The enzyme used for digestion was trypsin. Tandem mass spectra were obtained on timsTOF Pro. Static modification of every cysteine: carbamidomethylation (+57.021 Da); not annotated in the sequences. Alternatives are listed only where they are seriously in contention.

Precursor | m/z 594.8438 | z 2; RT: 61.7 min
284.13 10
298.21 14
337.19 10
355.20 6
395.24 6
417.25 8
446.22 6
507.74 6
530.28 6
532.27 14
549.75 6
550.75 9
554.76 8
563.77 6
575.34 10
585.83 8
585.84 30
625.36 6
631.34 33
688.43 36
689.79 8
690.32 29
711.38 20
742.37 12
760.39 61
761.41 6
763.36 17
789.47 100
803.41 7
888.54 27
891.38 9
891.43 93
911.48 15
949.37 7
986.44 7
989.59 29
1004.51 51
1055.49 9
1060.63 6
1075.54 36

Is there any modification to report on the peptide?
No, nothing to report.

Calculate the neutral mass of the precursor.
1187.673 Da, obtained as 2 × (m/z − 1.00728).

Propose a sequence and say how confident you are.
QATVTLDSLLK (0.99)

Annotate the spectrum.
575.34: y5, 688.43: y6, 789.47: y7, 395.24: y7++, 888.54: y8, 989.59: y9, 1060.63: y10, 284.13: b3-NH3, 711.38: b7-H2O, 911.48: b9-H2O, 585.84: p-H2O++
Probable second peptide in the scan: IAIMEVDLER/2 at m/z 594.82, with 298.21: b3, 417.25: y3, 532.27: y4, 631.34: y5, 760.39: y6, 891.43: y7, 1004.51: y8, 1075.54: y9